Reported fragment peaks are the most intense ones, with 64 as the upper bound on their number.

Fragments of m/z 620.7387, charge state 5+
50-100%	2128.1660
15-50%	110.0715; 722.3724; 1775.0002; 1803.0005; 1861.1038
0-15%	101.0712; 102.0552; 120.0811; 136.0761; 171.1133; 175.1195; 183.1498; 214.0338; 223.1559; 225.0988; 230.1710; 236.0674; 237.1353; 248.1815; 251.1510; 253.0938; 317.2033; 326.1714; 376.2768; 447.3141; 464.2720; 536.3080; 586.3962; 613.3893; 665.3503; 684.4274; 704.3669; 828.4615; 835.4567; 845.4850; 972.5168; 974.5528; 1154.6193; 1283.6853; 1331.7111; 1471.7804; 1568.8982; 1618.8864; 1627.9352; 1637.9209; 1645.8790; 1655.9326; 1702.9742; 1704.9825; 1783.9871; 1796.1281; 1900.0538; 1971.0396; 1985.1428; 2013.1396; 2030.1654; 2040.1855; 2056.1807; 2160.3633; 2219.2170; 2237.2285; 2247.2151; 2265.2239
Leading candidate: [TMT6plex]-SFQPRPPDK[TMT6plex]GSFPLDHLGEC[Carbamidomethyl]K[TMT6plex]
Confidence: secure, 99%
Modified residues: a TMT 6/10/11-plex tag on the N-terminus, a TMT 6/10/11-plex tag on K9, carbamidomethylation on C20 and a TMT 6/10/11-plex tag on K21; Molecular formula: C131[13C]12H222N33[15N]3O38S; Calculated monoisotopic mass: 3098.6580 Da; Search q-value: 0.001; Protein: Cytochrome c oxidase assembly protein COX19 (COX19, Q49B96); Species: Homo sapiens; Residues whose order the peaks leave open: Q3-R5, P6-D8, K9-G10
What each peak is: 2128.1660 -> b15; 110.0715 -> H immonium; 722.3724 -> y4; 1775.0002 -> a12; 1803.0005 -> b12; 230.1710 -> tag ion; 2265.2239 -> b16; 536.3080 -> y2; 376.2768 -> y1; 1154.6193 -> b8; 2013.1396 -> b14; 835.4567 -> y5; 1655.9326 -> b11; 1985.1428 -> a14; 845.4850 -> b5; 1900.0538 -> b13; 2237.2285 -> a16; 120.0811 -> F immonium; 2247.2151 -> b16-H2O; 665.3503 -> y3; 326.1714 -> internal PLD; 1637.9209 -> b11-H2O; 464.2720 -> b2; 972.5168 -> y6; 225.0988 -> internal DH-CO; 253.0938 -> internal DH; 1627.9352 -> a11; 223.1559 -> internal HL-CO; 704.3669 -> y4-H2O; 171.1133 -> internal LG; 251.1510 -> internal HL; 317.2033 -> b1; 102.0552 -> E immonium; 1568.8982 -> b10; 828.4615 -> b11^2; 101.0712 -> Q immonium

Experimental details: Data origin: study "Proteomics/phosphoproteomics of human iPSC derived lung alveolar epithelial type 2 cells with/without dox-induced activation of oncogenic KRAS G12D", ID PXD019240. This one is from Homo sapiens. Sample details: strain: iPSC line with NKX2-1 GFP and SFTPC tdTomato reporters; material: iPSC-derived alveolar epithelial type 2 cells; genotype: doxycycline-inducible KRAS G12D in AAVS1; extract: whole proteome; tmt mix: doxycycline vs vehicle. Proteins were cut into peptides with trypsin. Acquisition was done on Q Exactive HF-X. Peaks come from MaxQuant's processed lists, in which most multiply charged fragments are given as 1+.